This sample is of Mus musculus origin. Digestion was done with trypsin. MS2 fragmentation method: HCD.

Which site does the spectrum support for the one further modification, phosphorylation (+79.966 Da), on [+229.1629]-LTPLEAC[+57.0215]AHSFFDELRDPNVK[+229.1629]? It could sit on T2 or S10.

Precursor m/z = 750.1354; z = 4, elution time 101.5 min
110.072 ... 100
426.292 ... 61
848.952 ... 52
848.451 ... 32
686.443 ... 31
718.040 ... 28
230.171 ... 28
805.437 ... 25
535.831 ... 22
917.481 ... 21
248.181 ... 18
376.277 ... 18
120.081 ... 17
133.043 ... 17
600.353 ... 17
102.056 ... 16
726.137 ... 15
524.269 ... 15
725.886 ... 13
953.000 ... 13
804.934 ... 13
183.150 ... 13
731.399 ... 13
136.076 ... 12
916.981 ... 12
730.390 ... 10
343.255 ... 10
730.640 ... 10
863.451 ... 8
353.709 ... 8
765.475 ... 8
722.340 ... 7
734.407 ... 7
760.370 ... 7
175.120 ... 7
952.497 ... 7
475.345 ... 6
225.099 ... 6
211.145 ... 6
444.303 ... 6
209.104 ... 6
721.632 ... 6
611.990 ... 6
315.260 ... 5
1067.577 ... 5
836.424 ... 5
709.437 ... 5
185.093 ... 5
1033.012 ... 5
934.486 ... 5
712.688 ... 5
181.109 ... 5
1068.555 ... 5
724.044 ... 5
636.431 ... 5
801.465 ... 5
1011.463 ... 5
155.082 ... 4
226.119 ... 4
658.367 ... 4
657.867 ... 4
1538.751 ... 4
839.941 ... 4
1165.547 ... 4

Compatible with b2 at 524.269, y12++ at 848.451 and y13++ at 916.981: T2. Not compatible: S10. The modified site is T2, giving [+229.1629]-LT[+79.9663]PLEAC[+57.0215]AHSFFDELRDPNVK[+229.1629].

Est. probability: 99%
Annotated peaks: 376.277: y1 | 475.345: y2 | 686.443: y4 | 801.465: y5 | 535.831: y7++ | 600.353: y8++ | 657.867: y9++ | 731.399: y10++ | 804.934: y11++ | 848.451: y12++ | 916.981: y13++ | 952.497: y14++ | 343.255: b1 | 524.269: b2 | 734.407: b4 | 863.451: b5 | 934.486: b6 | 1165.547: b8 | 839.941: y12-NH3++ | 426.292: b2-H3PO4 | 636.431: b4-H3PO4 | 765.475: b5-H3PO4 | 1067.577: b8-H3PO4 | 315.260: a1 | 181.109: internal AH-CO | 183.150: internal PL-CO | 209.104: internal AH | 211.145: internal PL | 225.099: internal HS | 102.056: imm(E) | 110.072: imm(H) | 120.081: imm(F) | 133.043: imm(C(cam)) | 230.171: tag ion | 658.367: y9++ isotope | 805.437: y11++ isotope | 848.952: y12++ isotope | 917.481: y13++ isotope | 953.000: y14++ isotope